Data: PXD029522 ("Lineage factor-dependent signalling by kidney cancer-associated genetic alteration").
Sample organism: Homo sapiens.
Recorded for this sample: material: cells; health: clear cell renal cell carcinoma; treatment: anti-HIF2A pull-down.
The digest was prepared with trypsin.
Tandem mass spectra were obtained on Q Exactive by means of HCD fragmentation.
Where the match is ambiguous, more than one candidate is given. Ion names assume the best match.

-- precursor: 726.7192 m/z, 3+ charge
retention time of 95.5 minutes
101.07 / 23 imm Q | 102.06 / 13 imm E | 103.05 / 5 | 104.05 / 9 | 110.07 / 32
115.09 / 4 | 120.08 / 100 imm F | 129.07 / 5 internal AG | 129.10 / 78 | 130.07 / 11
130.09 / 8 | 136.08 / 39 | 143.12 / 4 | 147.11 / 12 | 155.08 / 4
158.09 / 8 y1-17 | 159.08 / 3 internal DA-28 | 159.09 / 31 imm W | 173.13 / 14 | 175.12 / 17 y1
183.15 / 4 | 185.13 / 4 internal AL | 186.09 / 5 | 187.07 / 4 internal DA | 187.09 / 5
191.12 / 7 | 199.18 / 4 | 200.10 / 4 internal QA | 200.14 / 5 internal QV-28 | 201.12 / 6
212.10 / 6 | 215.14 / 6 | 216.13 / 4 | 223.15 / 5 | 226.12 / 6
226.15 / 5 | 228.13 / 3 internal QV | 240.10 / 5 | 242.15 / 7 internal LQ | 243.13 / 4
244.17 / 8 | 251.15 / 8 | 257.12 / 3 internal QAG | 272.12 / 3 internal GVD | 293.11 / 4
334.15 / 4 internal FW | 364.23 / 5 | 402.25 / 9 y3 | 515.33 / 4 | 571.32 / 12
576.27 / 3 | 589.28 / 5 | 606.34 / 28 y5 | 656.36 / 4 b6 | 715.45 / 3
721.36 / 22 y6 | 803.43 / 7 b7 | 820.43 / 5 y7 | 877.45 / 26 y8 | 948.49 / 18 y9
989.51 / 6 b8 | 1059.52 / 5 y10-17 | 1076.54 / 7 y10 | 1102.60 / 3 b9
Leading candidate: VKDALEFWLQAGVDGFQVR, 0.99
PTMs: none; Mass error: +4.1 ppm; Explained intensity: 52%; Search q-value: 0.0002; From protein: Amino acid transporter heavy chain SLC3A2 (SLC3A2, P08195); Residues: 330-348; Stretches of unproven order: V1-E6, G15-F16, Q17-V18